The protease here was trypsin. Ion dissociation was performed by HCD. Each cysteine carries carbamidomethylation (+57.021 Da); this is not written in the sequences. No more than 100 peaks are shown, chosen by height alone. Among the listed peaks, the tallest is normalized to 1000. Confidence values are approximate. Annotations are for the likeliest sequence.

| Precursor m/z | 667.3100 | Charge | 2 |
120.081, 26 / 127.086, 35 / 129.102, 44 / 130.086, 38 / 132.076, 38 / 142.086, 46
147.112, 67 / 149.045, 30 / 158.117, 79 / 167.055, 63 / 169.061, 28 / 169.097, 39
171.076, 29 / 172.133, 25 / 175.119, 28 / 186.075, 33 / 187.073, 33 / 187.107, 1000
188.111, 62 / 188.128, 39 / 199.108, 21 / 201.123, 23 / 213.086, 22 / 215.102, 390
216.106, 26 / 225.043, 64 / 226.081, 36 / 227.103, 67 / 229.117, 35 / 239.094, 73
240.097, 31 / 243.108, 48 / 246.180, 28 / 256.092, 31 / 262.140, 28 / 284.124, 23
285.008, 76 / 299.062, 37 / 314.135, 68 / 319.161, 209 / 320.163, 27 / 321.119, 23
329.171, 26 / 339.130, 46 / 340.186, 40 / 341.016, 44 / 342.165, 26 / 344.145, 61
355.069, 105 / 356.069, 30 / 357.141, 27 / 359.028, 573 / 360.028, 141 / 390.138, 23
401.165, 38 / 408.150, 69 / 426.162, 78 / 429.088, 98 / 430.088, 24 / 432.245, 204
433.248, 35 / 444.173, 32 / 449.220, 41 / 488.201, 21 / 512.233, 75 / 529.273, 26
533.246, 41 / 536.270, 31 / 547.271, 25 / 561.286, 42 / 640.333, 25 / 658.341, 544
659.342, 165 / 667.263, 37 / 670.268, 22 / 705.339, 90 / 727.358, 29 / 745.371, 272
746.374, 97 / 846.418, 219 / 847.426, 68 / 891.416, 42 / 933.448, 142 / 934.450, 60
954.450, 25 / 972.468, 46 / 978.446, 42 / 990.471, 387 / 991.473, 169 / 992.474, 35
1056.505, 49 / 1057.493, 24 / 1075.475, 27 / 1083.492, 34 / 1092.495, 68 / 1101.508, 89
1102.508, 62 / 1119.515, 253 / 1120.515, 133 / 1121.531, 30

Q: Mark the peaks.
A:
y1: 147.112
y2: 262.140
y3: 319.161
y4: 432.245
y5: 561.286
y6: 658.341
y7: 745.371
y8: 846.418
y9: 933.448
y10: 990.471
y11: 1119.515
b2: 215.102
b3: 344.145
b4: 401.165
b5: 488.201
y1-H2O: 129.102
y1-NH3: 130.086
y6-H2O: 640.333
y7-H2O: 727.358
y10-H2O: 972.468
y11-H2O: 1101.508
a2: 187.107
int(EG-H2O): 169.061
int(EG): 187.073
int(PQ(deam)-CO): 199.108
int(VE-CO): 201.123
int(PQ(deam)): 227.103
int(VE): 229.117
int(SPQ(deam)): 314.135
int(PQ(deam)I): 340.186
int(PQ(deam)IGD): 512.233
a2 iso1: 188.111
b2 iso1: 216.106
y3 iso1: 320.163
y4 iso1: 433.248
y6 iso1: 659.342
y7 iso1: 746.374
y8 iso1: 847.426
y9 iso1: 934.450
y10 iso1: 991.473
y10 iso2: 992.474
y11-H2O iso1: 1102.508
y11 iso1: 1120.515

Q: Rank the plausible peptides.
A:
1) DVEGSTSPQ(deam)IGDK (prob. 99%)